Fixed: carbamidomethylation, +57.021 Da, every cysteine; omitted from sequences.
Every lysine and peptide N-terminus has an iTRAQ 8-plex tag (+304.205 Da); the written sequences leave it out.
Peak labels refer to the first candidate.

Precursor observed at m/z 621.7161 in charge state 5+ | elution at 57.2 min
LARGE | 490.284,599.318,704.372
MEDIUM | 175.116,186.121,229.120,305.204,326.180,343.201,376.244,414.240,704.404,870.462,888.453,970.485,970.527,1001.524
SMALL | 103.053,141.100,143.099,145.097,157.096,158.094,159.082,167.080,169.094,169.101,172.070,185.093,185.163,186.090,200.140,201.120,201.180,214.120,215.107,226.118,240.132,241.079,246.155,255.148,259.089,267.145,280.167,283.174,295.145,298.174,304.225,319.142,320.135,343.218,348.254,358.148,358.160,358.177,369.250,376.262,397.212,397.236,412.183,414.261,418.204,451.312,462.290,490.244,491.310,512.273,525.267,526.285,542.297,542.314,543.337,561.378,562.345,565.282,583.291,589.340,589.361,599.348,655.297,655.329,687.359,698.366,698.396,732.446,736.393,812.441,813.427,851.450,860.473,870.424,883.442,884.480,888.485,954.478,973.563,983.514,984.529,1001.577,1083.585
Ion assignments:
| m/z | ion |
|---|---|
| 141.10 | internal AP-CO |
| 157.10 | internal VG |
| 158.09 | y1-NH3 |
| 167.08 | internal PS-H2O |
| 169.09 | internal AP |
| 172.07 | internal GN |
| 175.12 | y1 |
| 185.09 | internal PS |
| 186.09 | internal AN |
| 186.12 | internal NV-CO |
| 201.12 | internal SL |
| 214.12 | internal NV |
| 229.12 | y2-NH3 |
| 240.13 | internal APA |
| 241.08 | internal EE-H2O |
| 246.16 | y2 |
| 259.09 | internal EE |
| 267.15 | internal FF-CO |
| 280.17 | internal PSL-H2O |
| 295.15 | internal FF |
| 298.17 | internal PSL |
| 319.14 | internal FGN |
| 326.18 | y3-NH3 |
| 343.20 | y3 |
| 348.25 | a1 |
| 358.16 | internal VEE |
| 376.24 | b1 |
| 397.21 | y4-NH3 |
| 397.24 | internal PSLV |
| 414.24 | y4 |
| 418.20 | internal FGNV |
| 462.29 | a2 |
| 490.28 | b2 |
| 525.27 | y5-NH3 |
| 526.29 | internal PSLVE |
| 542.30 | y5 |
| 561.38 | a3 |
| 589.36 | b3 |
| 599.32 | y6 |
| 655.33 | internal PSLVEE |
| 687.36 | b4-NH3 |
| 698.40 | y7 |
| 704.40 | b4 |
| 812.44 | y8 |
| 860.47 | a6 |
| 870.46 | b6-H2O |
| 883.44 | y9 |
| 888.49 | b6 |
| 970.53 | y10 |
| 973.56 | a7 |
| 983.51 | b7-H2O |
| 984.53 | b7-NH3 |
| 1001.58 | b7 |
| 1083.59 | y11 |
Call: ANVDPSLVEEVFFGNVISANVGQAPAR (prob. 99%)
Molecular formula: C131[13C]7H218N37[15N]O43
Error: -25.9 ppm
Intensity explained: 63%
Bonds covered: 17 of 26
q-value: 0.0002
Source protein: Acetoacetyl-coenzyme A thiolase (ACAT, A0A0R4UZT6)
Location: 51-77
Order not shown by the fragments: P5-S6, V8-V16

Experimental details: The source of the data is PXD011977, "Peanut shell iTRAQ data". The biological material was derived from Arachis hypogaea. The digest was prepared with trypsin. Instrument of acquisition: TripleTOF 5600.